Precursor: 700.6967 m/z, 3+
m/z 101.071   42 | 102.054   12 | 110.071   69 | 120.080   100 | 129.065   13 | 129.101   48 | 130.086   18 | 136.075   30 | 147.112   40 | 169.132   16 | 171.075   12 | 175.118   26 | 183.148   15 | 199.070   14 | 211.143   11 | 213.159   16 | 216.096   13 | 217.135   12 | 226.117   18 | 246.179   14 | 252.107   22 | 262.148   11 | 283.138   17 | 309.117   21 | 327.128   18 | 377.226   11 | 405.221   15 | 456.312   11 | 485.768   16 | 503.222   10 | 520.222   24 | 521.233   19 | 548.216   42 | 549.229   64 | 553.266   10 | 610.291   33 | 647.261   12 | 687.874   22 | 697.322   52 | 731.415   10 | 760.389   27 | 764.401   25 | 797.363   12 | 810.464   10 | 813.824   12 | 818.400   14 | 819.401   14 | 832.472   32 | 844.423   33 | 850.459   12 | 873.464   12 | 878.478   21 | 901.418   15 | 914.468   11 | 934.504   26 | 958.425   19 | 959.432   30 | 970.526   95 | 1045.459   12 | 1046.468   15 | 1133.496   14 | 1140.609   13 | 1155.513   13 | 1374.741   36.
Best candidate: ESQGPQVPHGIPLTQDQIR
Match probability: 0.90
Other contenders: none found
Mods: none | Monoisotopic mass: 2099.0760 Da | Error: -3.7 ppm | Bonds covered: 5 of 18 | Protein's organism: Vibrio cholerae | Residues whose order the peaks leave open: E1-Q3, G4-V7, P8-I11, P12-L13, T14-I18
What each peak is:
175.118  y1+
760.389  y6+
970.526  y8+
485.768  y8++
1374.741  y12+
687.874  y12++
878.478  y16++
199.070  b2-H2O+
327.128  b3-H2O+
102.054  a1+
283.138  internal-QGP
405.221  internal-PHGI
101.071  immonium Q
110.071  immonium H

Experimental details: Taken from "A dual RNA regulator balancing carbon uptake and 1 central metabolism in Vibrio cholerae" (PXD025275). The specimen is from Vibrio cholerae O1 biovar El Tor str. N16961. Enzyme used for proteolysis: trypsin. Instrument used: Q Exactive Plus. Fragmentation used: HCD.